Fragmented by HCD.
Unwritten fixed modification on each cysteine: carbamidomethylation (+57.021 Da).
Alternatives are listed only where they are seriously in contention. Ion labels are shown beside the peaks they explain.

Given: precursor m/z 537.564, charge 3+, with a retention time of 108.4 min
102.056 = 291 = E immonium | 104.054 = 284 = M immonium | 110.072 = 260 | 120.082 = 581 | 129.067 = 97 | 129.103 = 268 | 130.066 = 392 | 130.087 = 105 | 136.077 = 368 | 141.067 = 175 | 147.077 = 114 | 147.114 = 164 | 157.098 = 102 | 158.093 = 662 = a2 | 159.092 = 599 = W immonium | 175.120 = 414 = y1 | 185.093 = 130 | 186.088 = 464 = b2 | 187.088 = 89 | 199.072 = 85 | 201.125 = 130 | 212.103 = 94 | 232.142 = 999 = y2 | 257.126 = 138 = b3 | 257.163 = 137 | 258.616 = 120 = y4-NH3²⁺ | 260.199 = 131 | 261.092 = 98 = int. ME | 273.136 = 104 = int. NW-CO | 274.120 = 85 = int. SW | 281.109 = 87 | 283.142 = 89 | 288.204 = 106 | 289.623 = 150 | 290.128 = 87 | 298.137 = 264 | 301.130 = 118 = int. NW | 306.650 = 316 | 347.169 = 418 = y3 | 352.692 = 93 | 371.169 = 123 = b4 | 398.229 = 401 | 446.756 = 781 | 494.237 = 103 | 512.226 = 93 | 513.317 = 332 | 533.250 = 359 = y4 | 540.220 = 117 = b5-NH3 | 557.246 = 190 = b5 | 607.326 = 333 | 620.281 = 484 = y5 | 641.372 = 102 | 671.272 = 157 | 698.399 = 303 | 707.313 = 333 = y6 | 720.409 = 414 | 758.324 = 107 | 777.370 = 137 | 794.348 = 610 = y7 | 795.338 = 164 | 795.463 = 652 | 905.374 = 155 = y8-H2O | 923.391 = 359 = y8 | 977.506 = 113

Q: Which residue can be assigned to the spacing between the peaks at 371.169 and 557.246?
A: The spacing comes out at 186.077. That corresponds to tryptophan (W), residue mass 186.079.

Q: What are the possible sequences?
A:
1. NAANWMESSSWDGR (prob. 99%)

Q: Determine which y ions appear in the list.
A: y1, y2, y3, y4, y5, y6, y7 and y8.

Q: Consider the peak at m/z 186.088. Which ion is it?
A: The peak at m/z 186.088 belongs to b2, i.e. the first 2 residues (NA), charge 1+.

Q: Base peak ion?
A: The peak at m/z 232.142 is the ion y2, which here means the last 2 residues (GR), charge 1+.

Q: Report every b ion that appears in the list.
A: b2, b3, b4 and b5.